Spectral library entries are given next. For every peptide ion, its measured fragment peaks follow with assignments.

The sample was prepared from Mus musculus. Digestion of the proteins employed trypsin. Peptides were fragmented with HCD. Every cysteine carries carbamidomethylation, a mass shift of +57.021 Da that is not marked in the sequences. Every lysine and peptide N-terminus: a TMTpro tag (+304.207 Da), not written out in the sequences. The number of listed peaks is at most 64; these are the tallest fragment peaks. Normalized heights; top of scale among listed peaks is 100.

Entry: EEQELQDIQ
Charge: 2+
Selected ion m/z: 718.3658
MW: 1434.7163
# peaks
147.076=42 = y1
181.061=2
197.128=2
198.087=1
199.071=1
201.123=5
216.098=1 = int QD-CO
225.123=2
226.082=4
227.066=7
240.098=1 = int EQ-H2O
241.082=2
242.150=6 = y2-H2O
243.134=1 = y2-NH3
244.093=18 = int QD
258.108=2 = int EQ
260.160=10 = y2
294.145=1
305.214=2 = tag ion
339.166=1
340.150=6
346.182=4
353.181=2
357.176=14 = y3-H2O
375.187=1 = y3
410.704=10
434.257=11 = b1
444.243=1
467.247=2
468.208=2
485.235=2 = y4-H2O
486.219=2 = y4-NH3
503.245=1 = y4
535.304=1 = a2
563.299=15 = b2
579.783=1
580.326=3
588.789=6
617.411=1
663.363=3 = a3
673.348=1 = b3-H2O
691.358=29 = b3
792.405=7 = a4
802.390=3 = b4-H2O
803.374=5 = b4-NH3
819.397=2
820.399=100 = b4
905.489=5 = a5
915.473=3 = b5-H2O
916.456=2 = b5-NH3
933.484=46 = b5
950.512=3
1033.548=3 = a6
1061.542=14 = b6
1158.558=2 = b7-H2O
1159.544=4 = b7-NH3
1176.569=64 = b7
1261.660=2 = a8
1289.655=7 = b8
Chance of being right: 99%

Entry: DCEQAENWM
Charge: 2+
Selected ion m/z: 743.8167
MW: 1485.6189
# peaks
159.091=100 = imm W
165.102=6
170.060=11
188.070=3
199.071=4
201.087=11 = int AE
213.087=3
226.082=7 = int EN-H2O
240.098=4
244.093=6 = int EN
256.108=5
273.134=20 = int NW-CO
278.186=6
284.103=6
301.129=8 = int NW
305.214=4 = tag ion
306.181=7
309.657=5
315.129=6 = int AEN
319.111=32
336.137=13 = y2
355.161=14
363.675=4
367.139=3
395.135=5
410.185=5
419.190=13
420.241=22 = b1
433.153=6 = y3-NH3
435.224=4
450.179=4 = y3
451.320=12
454.709=14
489.263=5
566.347=4
575.760=5
580.271=22 = b2
637.282=4
637.383=5
637.774=3
638.285=5
646.779=4
660.777=6
669.290=18
681.320=6 = a3
709.314=43 = b3
726.296=4
726.342=5
735.303=14 = parent-NH3++
809.377=12 = a4
837.372=66 = b4
849.463=15
850.466=17
880.415=8 = a5
908.409=46 = b5
965.494=3
1009.457=8 = a6
1037.451=52 = b6
1052.522=4
1106.470=4
1123.499=10 = a7
1134.468=5 = b7-NH3
1151.494=75 = b7
1181.566=4
Chance of being right: 99%

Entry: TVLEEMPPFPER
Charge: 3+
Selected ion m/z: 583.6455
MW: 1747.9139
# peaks
120.081=7 = imm F
157.133=7
175.119=13 = y1
185.128=5
200.103=19
217.133=3
241.082=4
243.134=4
245.126=3
259.093=7
262.151=21
310.249=9
312.255=8
317.265=3
323.171=9 = y5++
331.688=5
364.215=4
367.207=21
371.698=41 = y6++
384.188=3 = y3-NH3
391.193=7
401.214=10 = y3
406.262=9 = b1
420.242=11
431.236=9
433.273=10
451.321=8
475.215=3
487.778=10
489.336=15
492.242=28
505.331=24 = b2
521.362=3
523.297=7
533.326=22
548.283=4 = y4
586.286=3
591.310=53
618.415=24 = b3
634.374=3
645.335=42 = y5
661.366=5
662.368=89
682.357=3
704.393=63
725.360=4 = y6-NH3
733.405=34
742.388=82 = y6
747.457=31 = b4
750.432=5
775.430=94
833.467=7
848.504=5 = a5
860.460=5
861.464=100
873.428=7 = y7
876.500=64 = b5
888.515=31
974.549=5
979.546=3 = a6
1002.470=4 = y8
1007.539=19 = b6
1016.574=5
1045.584=9
Chance of being right: 99%

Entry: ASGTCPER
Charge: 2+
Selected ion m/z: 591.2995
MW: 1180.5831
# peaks
158.092=3 = y1-NH3
175.119=35 = y1
199.107=2
227.102=7
230.170=7
233.179=3
244.129=2
305.214=4 = tag ion
341.181=3
348.256=3 = a1
366.177=5
376.251=7 = b1
384.188=21 = y3-NH3
401.214=8 = y3
463.284=3 = b2
520.304=3 = b3
537.797=8
544.218=4 = y4-NH3
545.798=3
550.287=3
559.300=9
560.809=8
561.244=3 = y4
569.287=7
574.806=4
582.292=13 = parent-H2O++
603.344=2 = b4-H2O
621.316=2
621.353=10 = b4
622.319=2
662.290=2 = y5
690.375=4
719.313=4 = y6
753.390=9 = a5
763.374=5 = b5-H2O
781.384=29 = b5
796.382=3
806.345=14 = y7
877.379=7
895.451=4
937.490=2
949.414=7
952.426=11
959.467=2
960.476=2
976.427=2
979.482=3 = a7
1002.436=3
1003.428=10
1007.482=17 = b7
1008.451=5
1009.446=7
1009.530=3
1019.456=41
1020.453=100
1024.465=39
1025.467=59
1026.472=89
1047.453=3
1048.448=7
1051.456=2
1052.457=3
1053.461=5
1055.469=6
Chance of being right: 99%

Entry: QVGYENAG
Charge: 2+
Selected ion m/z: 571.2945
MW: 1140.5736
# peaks
136.075=77 = imm Y
141.066=4
147.076=11 = y2
158.092=12 = int NA-CO
171.076=4
181.060=4
186.087=12 = int NA
193.097=13 = int GY-CO
199.071=2
219.080=11
221.092=6 = int GY
226.082=17
227.066=4
230.113=4
230.170=2
244.093=15 = y3-NH3
247.075=8
252.098=7
261.119=6 = y3
264.098=2
265.118=3 = int YE-CO
266.674=3
280.092=2
293.113=10 = int YE
295.185=9
297.119=3 = int ENA-H2O
305.214=3 = tag ion
309.119=6
315.130=3 = int ENA
337.114=3
350.134=4 = int GYE
355.125=6
362.719=2
373.135=3 = y4-NH3
376.117=7
376.717=3
405.278=5 = a1
407.156=5 = int YEN
433.273=44 = b1
441.239=2
451.320=5
478.193=1 = int YENA
498.258=1
504.346=4 = a2
524.773=3
532.341=34 = b2
533.778=33
535.214=3 = y5-H2O
536.199=2 = y5-NH3
552.369=6
562.781=3 = parent-NH3++
589.363=100 = b3
634.283=2
649.386=2
667.395=11
724.431=21 = a4
735.398=2 = b4-NH3
752.426=76 = b4
766.464=5
853.474=7 = a5
881.468=57 = b5
912.431=2
967.510=2 = a6
995.511=17 = b6
Chance of being right: 99%